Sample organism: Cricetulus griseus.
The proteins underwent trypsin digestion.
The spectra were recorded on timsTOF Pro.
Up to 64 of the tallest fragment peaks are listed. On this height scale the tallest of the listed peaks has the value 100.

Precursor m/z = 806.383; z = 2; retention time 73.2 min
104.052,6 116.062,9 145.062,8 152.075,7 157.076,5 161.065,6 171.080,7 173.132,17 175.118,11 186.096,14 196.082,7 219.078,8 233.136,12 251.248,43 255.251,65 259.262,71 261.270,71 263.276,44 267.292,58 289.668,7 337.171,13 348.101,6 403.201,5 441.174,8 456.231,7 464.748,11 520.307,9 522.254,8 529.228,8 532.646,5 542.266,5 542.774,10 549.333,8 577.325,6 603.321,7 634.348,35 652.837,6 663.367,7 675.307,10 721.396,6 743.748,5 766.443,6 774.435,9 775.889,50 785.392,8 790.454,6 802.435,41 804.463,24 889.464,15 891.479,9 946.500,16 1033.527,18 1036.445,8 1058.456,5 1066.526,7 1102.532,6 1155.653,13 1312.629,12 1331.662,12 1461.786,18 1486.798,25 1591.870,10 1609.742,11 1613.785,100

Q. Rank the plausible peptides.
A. (+304.21)-SQGGPASGSSLDMN (confidence 99%)

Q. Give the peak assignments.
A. [(520.307, "b2"), (577.325, "b3"), (634.348, "b4"), (802.435, "b6"), (889.464, "b7"), (946.500, "b8"), (1033.527, "b9"), (1102.532, "b10-H2O"), (1331.662, "b12-NH3"), (549.333, "a3"), (104.052, "immonium M")]

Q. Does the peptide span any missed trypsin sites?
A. None were missed.

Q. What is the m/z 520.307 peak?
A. m/z 520.307 represents b2, namely the first 2 residues (SQ), charge 1+.

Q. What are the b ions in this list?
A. b2, b3, b4, b6, b7, b8 and b9.

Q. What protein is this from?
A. Anaphase-promoting complex subunit 5 (I79_004289, G3H244), residues 796 to 809 (other genes whose proteins hold it: 1).